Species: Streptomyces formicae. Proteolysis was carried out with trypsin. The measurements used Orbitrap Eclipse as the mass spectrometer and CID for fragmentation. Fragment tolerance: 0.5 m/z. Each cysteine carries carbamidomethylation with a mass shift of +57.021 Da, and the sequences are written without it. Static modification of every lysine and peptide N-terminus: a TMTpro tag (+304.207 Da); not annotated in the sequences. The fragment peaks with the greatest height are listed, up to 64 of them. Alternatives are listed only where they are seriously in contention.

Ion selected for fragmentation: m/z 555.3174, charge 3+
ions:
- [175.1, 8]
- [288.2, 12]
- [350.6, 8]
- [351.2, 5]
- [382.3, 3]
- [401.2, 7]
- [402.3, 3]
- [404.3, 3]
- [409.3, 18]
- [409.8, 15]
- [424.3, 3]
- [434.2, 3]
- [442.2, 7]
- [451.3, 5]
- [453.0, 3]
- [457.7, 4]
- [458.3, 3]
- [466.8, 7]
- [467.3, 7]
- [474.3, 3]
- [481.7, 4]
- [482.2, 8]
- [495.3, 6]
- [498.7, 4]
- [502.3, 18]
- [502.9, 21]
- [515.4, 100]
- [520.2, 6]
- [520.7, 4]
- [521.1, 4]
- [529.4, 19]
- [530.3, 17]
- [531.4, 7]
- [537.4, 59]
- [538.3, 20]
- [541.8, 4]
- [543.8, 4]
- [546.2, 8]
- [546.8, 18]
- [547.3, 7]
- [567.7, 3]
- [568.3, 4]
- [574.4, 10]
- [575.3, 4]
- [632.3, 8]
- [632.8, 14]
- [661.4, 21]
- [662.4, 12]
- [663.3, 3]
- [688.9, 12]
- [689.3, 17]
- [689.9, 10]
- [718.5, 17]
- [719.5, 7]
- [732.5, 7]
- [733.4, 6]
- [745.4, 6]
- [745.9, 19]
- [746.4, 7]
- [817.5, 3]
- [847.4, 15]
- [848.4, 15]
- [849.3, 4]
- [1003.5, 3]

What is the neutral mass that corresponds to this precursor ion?
Evaluating 3 × (m/z − 1.00728) gives 1662.930 Da.

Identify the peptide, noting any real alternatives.
VGISGVDAMELLR [99%]

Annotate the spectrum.
175.1 [y1], 288.2 [y2], 401.2 [y3], 402.3 [y3 isotope], 404.3 [b1], 409.3 [b6(2+)], 424.3 [y7(2+)], 457.7 [b7-H2O(2+)], 466.8 [b7(2+)], 502.3 [y9(2+) or b8(2+)], 574.4 [b3], 575.3 [b3 isotope], 632.3 [b10(2+)], 661.4 [y5 or b4], 689.3 [b11(2+)], 718.5 [b5], 719.5 [b5 isotope], 732.5 [y6], 745.9 [b12(2+)], 817.5 [b6], 847.4 [y7]

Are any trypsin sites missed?
None.

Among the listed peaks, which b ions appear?
b1, b3, b5, b6, b7, b10, b11 and b12.

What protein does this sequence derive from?
Inosine-5'-monophosphate dehydrogenase (guaB, A0A291QED6), residues 171 to 183.

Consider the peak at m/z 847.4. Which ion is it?
The ion y7 gives the peak at m/z 847.4; it corresponds to the last 7 residues (DAMELLR), charge 1+.